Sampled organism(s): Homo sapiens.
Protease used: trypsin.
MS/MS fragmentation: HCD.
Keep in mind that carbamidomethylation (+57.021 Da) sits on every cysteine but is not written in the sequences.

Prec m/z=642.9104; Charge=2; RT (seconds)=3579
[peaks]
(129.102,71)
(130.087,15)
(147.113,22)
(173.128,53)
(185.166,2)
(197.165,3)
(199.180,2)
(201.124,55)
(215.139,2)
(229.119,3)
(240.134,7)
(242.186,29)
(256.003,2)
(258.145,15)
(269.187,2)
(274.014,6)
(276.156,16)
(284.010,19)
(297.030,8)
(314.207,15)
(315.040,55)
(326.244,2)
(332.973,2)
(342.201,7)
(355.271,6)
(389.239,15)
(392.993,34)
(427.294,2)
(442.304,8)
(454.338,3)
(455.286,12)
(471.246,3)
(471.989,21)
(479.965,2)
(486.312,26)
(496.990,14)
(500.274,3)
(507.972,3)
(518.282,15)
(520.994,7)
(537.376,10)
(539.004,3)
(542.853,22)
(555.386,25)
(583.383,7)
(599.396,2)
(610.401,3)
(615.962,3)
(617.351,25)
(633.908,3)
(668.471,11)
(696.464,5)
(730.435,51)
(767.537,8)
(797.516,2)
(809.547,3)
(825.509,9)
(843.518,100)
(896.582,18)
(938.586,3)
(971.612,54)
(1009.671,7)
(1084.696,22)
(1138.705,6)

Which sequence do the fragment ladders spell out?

Precursor m/z 642.9104 at 2+ works out to 1283.806 Da neutral mass.

y fragments, read from the C-terminus, starting with one water and one proton (19.018):
y1 147.113: +128.095 = K
y2 276.156: +129.043 = E
y3 389.239: +113.083 = L/I
y4 518.282: +129.043 = E
y5 617.351: +99.069 = V
y6 730.435: +113.084 = L/I
y7 843.518: +113.083 = L/I
y8 971.612: +128.094 = K
y9 1084.696: +113.084 = L/I
Last y -> MH+ (whole peptide): 200.12 = a gap that could be L/I + S, or T + V

We read the b series from the N-terminus, starting from a proton (1.007):
b2 201.124: +200.117 = a gap that could be L/I + S, or T + V
b3 314.207: +113.083 = L/I
b4 442.304: +128.097 = K
b5 555.386: +113.082 = L/I
b6 668.471: +113.085 = L/I
b7 767.537: +99.066 = V
b8 896.582: +129.045 = E
b9 1009.671: +113.089 = L/I
b10 1138.705: +129.034 = E
The last b ion falls 128.10 short of MH+ minus water, which corresponds to K

Sequence with mass gaps: (200.117 Da)LKLLVELEK. L is written for L/I.

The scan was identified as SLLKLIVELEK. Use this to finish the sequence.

200.117: SL, 200.116 by calculation
Peptide mass: 1283.806 Da (calculated).

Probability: 0.99
Annotated peaks:
129.102 y1-H2O
130.087 y1-NH3
147.113 y1
173.128 a2
201.124 b2
229.119 VE internal
242.186 LK internal
258.145 y2-H2O
276.156 y2
314.207 b3
326.244 LIV internal
342.201 IVE internal
355.271 LLK internal
389.239 y3
442.304 b4
454.338 KLIV internal
455.286 LIVE internal
471.246 VELE internal
486.312 y8++
500.274 y4-H2O
518.282 y4
537.376 b5-H2O
542.853 y9++
555.386 b5
599.396 y10++
617.351 y5
633.908 prec-H2O++
668.471 b6
730.435 y6
767.537 b7
825.509 y7-H2O
843.518 y7
896.582 b8
971.612 y8
1009.671 b9
1084.696 y9
1138.705 b10